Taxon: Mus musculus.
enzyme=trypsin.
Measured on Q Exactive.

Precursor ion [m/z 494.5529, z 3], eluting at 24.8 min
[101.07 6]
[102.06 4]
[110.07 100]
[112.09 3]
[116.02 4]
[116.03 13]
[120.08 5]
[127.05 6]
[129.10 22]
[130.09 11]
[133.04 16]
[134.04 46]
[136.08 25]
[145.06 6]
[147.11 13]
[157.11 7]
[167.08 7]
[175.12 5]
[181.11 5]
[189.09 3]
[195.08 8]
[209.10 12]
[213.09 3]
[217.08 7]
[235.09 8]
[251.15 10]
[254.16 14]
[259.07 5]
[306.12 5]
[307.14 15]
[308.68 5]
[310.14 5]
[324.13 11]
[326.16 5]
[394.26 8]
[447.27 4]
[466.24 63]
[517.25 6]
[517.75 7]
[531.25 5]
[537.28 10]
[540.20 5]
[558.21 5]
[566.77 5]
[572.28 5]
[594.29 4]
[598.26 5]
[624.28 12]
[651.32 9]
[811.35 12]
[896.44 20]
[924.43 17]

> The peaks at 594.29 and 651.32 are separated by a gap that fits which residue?
The interval measures 57.03 and matches glycine (G), residue mass 57.02.

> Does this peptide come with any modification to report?
Reportable modification: yes; carbamidomethylation on C8.

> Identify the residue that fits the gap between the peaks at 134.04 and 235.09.
The two peaks differ by 101.05; this matches threonine (T), residue mass 101.05.

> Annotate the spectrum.
y1 (134.04) | y2 (235.09) | y5 (558.21) | b2 (254.16) | b4 (466.24) | b5 (537.28) | b6 (594.29) | b7 (651.32) | b7(2+) (326.16) | b8 (811.35) | b9 (924.43) | b10(2+) (531.25) | b11(2+) (566.77) | b12(2+) (624.28) | y1-H2O (116.03) | y2-H2O (217.08) | y5-H2O (540.20) | a9 (896.44) | HA-CO internal (181.11) | HA internal (209.10) | PD internal (213.09) | LH internal (251.15) | PPD internal (310.14) | HAD internal (324.13) | imm H (110.07) | imm R-NH3 (112.09) | imm C(cam) (133.04)

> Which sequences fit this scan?
RPPDAGGC(cam)LHADTD (99%)

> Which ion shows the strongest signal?
The annotation at m/z 110.07 is imm H, which stands for the immonium ion of histidine.

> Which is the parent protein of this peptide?
Fibrinogen beta chain (Fgb, Q8K0E8), residues 78 to 91.